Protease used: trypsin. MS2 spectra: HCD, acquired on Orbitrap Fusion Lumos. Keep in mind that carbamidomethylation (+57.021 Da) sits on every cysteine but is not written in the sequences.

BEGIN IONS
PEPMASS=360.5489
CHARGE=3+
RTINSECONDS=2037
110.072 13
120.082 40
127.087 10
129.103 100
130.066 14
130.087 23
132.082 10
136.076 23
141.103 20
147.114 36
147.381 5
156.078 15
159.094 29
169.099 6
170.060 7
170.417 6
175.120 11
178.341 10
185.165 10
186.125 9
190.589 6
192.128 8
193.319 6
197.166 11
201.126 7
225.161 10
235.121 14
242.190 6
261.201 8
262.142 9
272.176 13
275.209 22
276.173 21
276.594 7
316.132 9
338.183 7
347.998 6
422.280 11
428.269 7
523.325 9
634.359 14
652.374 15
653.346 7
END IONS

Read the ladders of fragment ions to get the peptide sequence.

Precursor m/z = 360.5489, charge = 3+, neutral mass = 1078.625 Da.

Beginning at water plus a proton (19.018), read the y ions from the C-terminus:
y1 147.114: +128.096 = K
y2 275.209: +128.095 = K
y3 422.280: +147.071 = F
y4 523.325: +101.045 = T
y5 652.374: +129.049 = E
Last y -> MH+ (whole peptide): 427.26 = residues left unassigned

Start at 1.007 (a proton) and follow the b series from the N-terminus:
b2 242.190: +241.183 = possibly K + L/I
b3 428.269: +186.079 = W

Partial sequence: <241.183>WETFKK.

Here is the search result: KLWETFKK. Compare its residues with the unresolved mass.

- KL: calculated 241.179, observed 241.183
Whole peptide: calculated 1078.618 Da, measured 1078.625.

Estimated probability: 0.99
Ions assigned: 129.10 (y1-H2O); 120.08 (immonium F); 147.11 (y1); 159.09 (immonium W); 130.09 (y1-NH3); 275.21 (y2); 652.37 (y5); 634.36 (y5-H2O); 422.28 (y3); 225.16 (b2-NH3); 523.33 (y4); 428.27 (b3); 242.19 (b2)